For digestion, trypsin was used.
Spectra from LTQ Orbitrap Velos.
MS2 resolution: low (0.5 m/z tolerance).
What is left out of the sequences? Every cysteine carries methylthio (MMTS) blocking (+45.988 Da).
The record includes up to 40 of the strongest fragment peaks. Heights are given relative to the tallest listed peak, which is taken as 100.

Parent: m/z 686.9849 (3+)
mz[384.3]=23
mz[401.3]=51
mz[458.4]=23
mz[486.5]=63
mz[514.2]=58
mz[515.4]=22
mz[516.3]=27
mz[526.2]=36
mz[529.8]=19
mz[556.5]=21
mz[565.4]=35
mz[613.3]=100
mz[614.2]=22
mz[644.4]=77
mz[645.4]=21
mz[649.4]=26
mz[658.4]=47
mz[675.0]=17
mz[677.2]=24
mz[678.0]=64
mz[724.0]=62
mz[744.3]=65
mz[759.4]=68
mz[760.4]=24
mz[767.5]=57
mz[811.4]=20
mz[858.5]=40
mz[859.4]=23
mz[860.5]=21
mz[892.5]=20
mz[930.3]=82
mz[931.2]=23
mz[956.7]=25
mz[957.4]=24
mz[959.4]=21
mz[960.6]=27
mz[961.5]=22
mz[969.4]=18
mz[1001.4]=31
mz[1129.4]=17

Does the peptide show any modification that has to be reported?
Nope.

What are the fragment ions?
  526.2 y4
  613.3 y5 +S
  744.3 y6 +M
  930.3 y7 +W
  1001.4 y8 +A
  401.3 b4
  959.4 b9
  529.8 b10(2+) +V
  1129.4 b11 +A
  565.4 b11(2+)
  658.4 b12(2+) +W
  724.0 b13(2+) +M
  767.5 b14(2+) +S
  892.5 b16(2+) +SY
  956.7 b17(2+) +E
  556.5 b11-18(2+)
  649.4 b12-18(2+)
  614.2 y5 isotope
  931.2 y7 isotope

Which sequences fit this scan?
1. SKGQNLDSEVAWMSSYEK, probability 0.99

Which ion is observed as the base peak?
Peak at m/z 613.3, assigned y5: the last 5 residues (SSYEK), charge 1+.